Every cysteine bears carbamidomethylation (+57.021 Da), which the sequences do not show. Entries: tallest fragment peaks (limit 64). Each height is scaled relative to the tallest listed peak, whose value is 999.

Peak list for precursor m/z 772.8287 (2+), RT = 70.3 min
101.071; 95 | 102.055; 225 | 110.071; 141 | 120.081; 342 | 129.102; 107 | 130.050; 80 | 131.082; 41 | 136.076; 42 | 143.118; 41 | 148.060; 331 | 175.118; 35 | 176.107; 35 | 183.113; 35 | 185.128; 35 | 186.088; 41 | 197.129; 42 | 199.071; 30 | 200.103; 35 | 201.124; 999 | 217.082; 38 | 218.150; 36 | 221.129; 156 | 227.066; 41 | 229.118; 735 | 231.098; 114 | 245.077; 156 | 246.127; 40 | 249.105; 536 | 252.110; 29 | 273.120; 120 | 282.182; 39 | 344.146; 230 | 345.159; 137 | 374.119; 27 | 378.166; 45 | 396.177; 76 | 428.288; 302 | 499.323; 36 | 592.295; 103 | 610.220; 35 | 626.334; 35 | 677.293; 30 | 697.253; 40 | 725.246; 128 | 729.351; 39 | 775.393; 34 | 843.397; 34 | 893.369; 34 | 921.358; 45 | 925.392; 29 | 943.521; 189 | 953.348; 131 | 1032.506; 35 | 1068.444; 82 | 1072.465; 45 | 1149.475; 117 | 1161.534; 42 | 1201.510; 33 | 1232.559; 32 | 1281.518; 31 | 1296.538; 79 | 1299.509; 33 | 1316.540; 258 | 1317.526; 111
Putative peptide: VEDENDNHPVFTE, 0.99
Intensity explained: 68%; Bonds covered: 9 of 12; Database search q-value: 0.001; Taxon: Homo sapiens
Fragment assignments: E immonium 102.055, H immonium 110.071, F immonium 120.081, y1-H2O 130.050, y1 148.060, int(PV) 197.129, a2 201.124, int(ED-CO) 217.082, int(ED-H2O) 227.066, b2 229.118, y2-H2O 231.098, int(ED) 245.077, y2 249.105, int(NH) 252.110, b3 344.146, int(EDE) 374.119, y3-H2O 378.166, y3 396.177, y5 592.295, y6 729.351, y7 843.397, b8 953.348, y9 1072.465, b10 1149.475, y10 1201.510, b11 1296.538, y11-NH3 1299.509, y11 1316.540

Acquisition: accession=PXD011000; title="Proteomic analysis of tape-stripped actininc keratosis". Origin (species): Homo sapiens. Tape-stripped stratum corneum; RapiGest extraction with sonication and heating, TCEP reduction, iodoacetamide alkylation, trypsin digestion, Oasis HLB desalting; label-free LC-MS/MS on Q Exactive. Conditions of this sample: material: skin stratum corneum (tape strip); clinical group: normal skin. Peptides were produced with trypsin as the protease. Acquisition details: instrument Q Exactive, fragmentation HCD.